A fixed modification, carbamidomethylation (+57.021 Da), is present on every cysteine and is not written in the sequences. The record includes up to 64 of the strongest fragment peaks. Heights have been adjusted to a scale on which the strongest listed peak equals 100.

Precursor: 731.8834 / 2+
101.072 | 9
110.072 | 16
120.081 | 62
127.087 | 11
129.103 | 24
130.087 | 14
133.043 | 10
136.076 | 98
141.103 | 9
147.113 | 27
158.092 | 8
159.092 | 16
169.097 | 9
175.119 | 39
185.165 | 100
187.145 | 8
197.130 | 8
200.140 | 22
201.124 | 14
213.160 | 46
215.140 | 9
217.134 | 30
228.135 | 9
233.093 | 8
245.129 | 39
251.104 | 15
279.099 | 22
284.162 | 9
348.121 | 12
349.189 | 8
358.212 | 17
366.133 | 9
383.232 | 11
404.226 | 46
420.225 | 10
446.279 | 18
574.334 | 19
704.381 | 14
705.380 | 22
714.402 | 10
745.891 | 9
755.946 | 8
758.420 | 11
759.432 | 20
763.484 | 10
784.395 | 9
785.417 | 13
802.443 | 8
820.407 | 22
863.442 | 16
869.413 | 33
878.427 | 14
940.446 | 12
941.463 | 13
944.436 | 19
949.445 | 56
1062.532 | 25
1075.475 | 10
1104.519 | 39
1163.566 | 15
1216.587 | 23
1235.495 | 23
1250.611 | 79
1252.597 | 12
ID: IVSTIEDMQWLK
Probability correct: 50%
Next best: IVSTLEDMQWLK (50%)
The I/L forms fit the peaks equally well.
Fragment ions (best match): 101.072 is Q immonium; 129.103 is y1-18; 130.087 is y1-17; 147.113 is y1; 159.092 is W immonium; 185.165 is a2; 213.160 is b2; 383.232 is b4-18; 446.279 is y3; 574.334 is y4; 705.380 is y5; 820.407 is y6; 949.445 is y7; 1062.532 is y8; 1163.566 is y9; 1250.611 is y10

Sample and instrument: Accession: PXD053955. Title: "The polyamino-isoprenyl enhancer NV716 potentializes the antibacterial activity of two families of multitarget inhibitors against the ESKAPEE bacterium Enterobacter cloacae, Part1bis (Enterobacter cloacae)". The sample originates from Enterobacter cloacae. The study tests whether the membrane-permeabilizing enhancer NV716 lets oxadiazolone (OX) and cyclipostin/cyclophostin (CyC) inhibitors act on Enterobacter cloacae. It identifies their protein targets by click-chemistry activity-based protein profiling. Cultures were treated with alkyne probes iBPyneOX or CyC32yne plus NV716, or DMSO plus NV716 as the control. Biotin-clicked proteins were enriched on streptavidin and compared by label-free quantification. Conditions of this sample: strain: ATCC 23355; material: cell lysate; extract: streptavidin enrichment of click-labelled proteins. The digesting enzyme was trypsin. The instrument in this experiment was Q Exactive Plus. Processing: isotope clusters collapsed and converted to charge 1; other peaks left as measured.